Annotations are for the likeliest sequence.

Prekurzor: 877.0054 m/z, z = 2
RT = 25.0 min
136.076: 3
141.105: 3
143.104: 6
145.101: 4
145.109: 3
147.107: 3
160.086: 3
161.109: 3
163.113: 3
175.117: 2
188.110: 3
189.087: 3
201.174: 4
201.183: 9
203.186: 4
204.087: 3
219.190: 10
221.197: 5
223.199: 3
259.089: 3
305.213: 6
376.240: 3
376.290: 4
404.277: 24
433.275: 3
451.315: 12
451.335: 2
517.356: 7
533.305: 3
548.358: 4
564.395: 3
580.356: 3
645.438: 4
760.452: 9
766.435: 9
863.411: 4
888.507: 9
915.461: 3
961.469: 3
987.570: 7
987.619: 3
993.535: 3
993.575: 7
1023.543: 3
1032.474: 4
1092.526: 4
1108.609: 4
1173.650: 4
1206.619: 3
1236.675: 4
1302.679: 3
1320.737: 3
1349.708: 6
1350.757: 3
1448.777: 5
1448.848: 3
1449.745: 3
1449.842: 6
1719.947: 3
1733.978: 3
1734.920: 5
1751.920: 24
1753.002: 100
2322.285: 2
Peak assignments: 451.32 y1 | 580.36 y2 | 766.44 y3 | 993.58 y6 | 1108.61 y7 | 1236.68 y8 | 1349.71 y9 | 404.28 b1 | 517.36 b2 | 760.45 b4 | 888.51 b6 | 987.57 b7 | 1173.65 b8 | 1302.68 b9 | 376.29 a1 | 1753.00 precursor | 305.21 whole tag
Proposed peptide: (itraq8)-VLQDGAVWEK(itraq8) (0.99)
Mods: an iTRAQ 8-plex tag on the N-terminus and an iTRAQ 8-plex tag on K10
Formula: C66[13C]14H129N19[15N]2O22
Calculated mass: 1752.0031 Da
Share of listed intensity explained: 53%
Backbone bonds with an ion: 8 of 9
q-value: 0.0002

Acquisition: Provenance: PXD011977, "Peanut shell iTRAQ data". Sample source (organism): Arachis hypogaea. Recorded for this sample: run type: fraction series; material: shell; extract: high-pH reversed-phase peptide fraction; itraq channels: mixed treatment conditions. Protein digestion was performed with trypsin. The measurements were made on TripleTOF 5600.